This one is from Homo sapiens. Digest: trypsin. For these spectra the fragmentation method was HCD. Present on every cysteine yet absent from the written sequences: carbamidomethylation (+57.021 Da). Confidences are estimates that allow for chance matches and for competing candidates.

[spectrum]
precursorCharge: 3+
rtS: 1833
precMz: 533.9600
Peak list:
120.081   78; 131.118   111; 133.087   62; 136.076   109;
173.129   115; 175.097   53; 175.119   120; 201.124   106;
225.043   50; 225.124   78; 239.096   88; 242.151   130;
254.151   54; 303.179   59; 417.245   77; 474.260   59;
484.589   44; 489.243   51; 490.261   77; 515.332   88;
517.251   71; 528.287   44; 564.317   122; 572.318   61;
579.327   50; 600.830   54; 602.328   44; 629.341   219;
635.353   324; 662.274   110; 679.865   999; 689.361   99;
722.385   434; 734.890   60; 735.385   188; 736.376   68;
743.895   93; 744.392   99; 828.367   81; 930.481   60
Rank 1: LQTGGPVPRDIYQR (prob. 99%)
Modified residues: none; Precursor mass error: +3.3 ppm; Explained intensity: 58%; Backbone bonds with an ion: 9 of 13; From protein: MAP3K12-binding inhibitory protein 1 (MBIP, Q9NS73); Position in protein: 261-274; Species: Homo sapiens
Fragment matches: 175.119: y1, 303.179: y2, 579.327: y4, 474.260: y7++, 572.318: y9++, 600.830: y10++, 629.341: y11++, 679.865: y12++, 743.895: y13++, 242.151: b2, 930.481: y7-NH3, 734.890: y13-H2O++, 735.385: y13-NH3++, 225.124: b2-NH3, 635.353: b7-H2O, 528.287: precursor-NH3+++, 254.151: GPV internal, 136.076: imm Y, 744.392: y13++ isotope